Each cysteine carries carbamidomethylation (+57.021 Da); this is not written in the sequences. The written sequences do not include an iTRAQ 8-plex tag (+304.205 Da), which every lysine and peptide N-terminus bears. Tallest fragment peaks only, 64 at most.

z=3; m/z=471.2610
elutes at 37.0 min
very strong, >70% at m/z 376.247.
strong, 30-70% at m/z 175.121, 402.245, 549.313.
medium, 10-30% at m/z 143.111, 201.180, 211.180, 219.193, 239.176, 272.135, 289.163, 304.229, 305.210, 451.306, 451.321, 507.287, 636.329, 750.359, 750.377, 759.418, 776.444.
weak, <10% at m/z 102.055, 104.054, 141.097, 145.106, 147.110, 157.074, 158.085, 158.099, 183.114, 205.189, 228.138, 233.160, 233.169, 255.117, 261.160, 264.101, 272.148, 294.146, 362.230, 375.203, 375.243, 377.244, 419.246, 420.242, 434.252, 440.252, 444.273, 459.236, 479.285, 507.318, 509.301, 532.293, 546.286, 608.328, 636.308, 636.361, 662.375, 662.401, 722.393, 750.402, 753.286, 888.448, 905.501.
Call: AMENLFINR (near certain)
Modifications: only the fixed ones | Elemental formula: C55[13C]7H102N17[15N]O17S | Calculated monoisotopic mass: 1410.7596 Da | Precursor error: +1.1 ppm | Share of listed intensity explained: 51% | Precursor neutral mass: 1410.761 Da
Ion assignments: 102.055: imm E | 104.054: imm M | 175.121: y1 | 261.160: int LF | 272.135: y2-NH3 | 289.163: y2 | 375.203: int NLF | 376.247: b1 | 402.245: y3 | 507.287: b2 | 532.293: y4-NH3 | 549.313: y4 | 608.328: a3 | 636.329: b3 | 662.401: y5 | 750.377: b4 | 759.418: y6-NH3 | 776.444: y6 | 888.448: y7-NH3 | 905.501: y7

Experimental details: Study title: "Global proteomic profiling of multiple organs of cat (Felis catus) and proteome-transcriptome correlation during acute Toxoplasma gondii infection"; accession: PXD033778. The sample under study is from Felis catus. Sample details: time: 7 days post-infection. The protease used was trypsin. The measurements were made on TripleTOF 5600.